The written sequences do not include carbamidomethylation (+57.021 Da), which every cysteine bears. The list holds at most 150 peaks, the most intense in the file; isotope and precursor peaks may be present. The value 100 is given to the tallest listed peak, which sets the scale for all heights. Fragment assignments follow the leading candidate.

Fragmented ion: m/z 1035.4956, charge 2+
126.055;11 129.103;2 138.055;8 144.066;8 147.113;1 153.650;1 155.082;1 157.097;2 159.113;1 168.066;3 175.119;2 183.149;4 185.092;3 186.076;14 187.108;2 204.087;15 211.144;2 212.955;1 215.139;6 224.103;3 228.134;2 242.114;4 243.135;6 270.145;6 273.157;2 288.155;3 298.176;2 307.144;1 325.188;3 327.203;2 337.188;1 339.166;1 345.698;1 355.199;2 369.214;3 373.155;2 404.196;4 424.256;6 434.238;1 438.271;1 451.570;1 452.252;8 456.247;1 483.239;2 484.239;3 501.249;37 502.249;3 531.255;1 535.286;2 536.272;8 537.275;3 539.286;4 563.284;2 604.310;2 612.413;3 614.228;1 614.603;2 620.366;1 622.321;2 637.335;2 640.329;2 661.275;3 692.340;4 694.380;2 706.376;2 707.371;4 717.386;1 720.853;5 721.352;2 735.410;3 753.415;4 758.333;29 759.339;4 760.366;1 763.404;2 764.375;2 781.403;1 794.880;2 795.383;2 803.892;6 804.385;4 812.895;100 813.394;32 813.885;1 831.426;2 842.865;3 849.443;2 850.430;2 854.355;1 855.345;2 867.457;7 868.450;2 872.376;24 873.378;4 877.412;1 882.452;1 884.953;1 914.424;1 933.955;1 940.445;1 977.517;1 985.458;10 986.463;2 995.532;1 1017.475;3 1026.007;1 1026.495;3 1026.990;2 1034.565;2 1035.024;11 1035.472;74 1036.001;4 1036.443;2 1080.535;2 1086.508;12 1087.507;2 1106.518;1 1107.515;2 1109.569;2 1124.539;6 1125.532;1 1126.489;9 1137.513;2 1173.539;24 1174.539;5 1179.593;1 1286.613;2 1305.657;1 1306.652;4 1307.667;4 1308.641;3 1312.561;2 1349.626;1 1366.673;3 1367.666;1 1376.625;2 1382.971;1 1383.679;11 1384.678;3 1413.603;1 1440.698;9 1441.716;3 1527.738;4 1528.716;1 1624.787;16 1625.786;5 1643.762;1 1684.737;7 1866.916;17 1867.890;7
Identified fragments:
y1: 147.113
y3: 404.196
y4: 501.249
y5: 661.275
y6: 758.333
y7: 872.376
y8: 985.458
y9: 1086.508
y10: 1173.539
y11: 1286.613
y12: 1383.679
y12++: 692.340
y13: 1440.698
y13++: 720.853
y14: 1527.738
y14++: 764.375
y15: 1624.787
y15++: 812.895
y16++: 877.412
b2: 243.135
b5: 484.239
b7: 694.380
b10: 995.532
b13: 1366.673
y1-H2O: 129.103
y4-H2O: 483.239
y7-NH3: 855.345
y15-H2O++: 803.892
b6-H2O: 563.284
b8-H2O: 763.404
a2: 215.139
a5: 456.247
HexNAc fragment oxonium: 138.055
HexNAc fragment oxonium: 144.066
HexNAc-2H2O oxonium: 168.066
HexNAc-H2O oxonium: 186.076
HexNAc oxonium: 204.087
Y0: 1866.916
internal GP: 155.082
internal PS-CO: 157.097
internal PI-CO: 183.149
internal PS: 185.092
internal PI: 211.144
internal PSG-H2O: 224.103
internal IN: 228.134
internal PSG: 242.114
internal PIS: 298.176
internal INP: 325.188
internal PSGP: 339.166
internal SGPI: 355.199
internal PSGPI: 452.252
internal PSGPIS: 539.286
y4 isotope: 502.249
y13++ isotope: 721.352
y6 isotope: 759.339
y15++ isotope: 813.394
y7 isotope: 873.378
y8 isotope: 986.463
y9 isotope: 1087.507
y10 isotope: 1174.539
b13 isotope: 1367.666
y12 isotope: 1384.678
y15 isotope: 1625.786
Peptide call: LEPSGPISTINPCPPCK, carrying O-linked sugar of composition HexNAc1 (+203.079 Da) at an undetermined site
Conf.: 90%
Observed mass: 2068.977 Da

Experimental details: This one is from Saccharomyces cerevisiae. Conditions of this sample: material: affinity-purified protein complexes from cell lysate; medium: YPD rich medium; time: grown to OD600 1.0; extract: anti-FLAG or IgG bead affinity purification, on-bead trypsin digest. Enzymatic digestion was performed using trypsin. The measurements used Q Exactive HF as the mass spectrometer and HCD for fragmentation.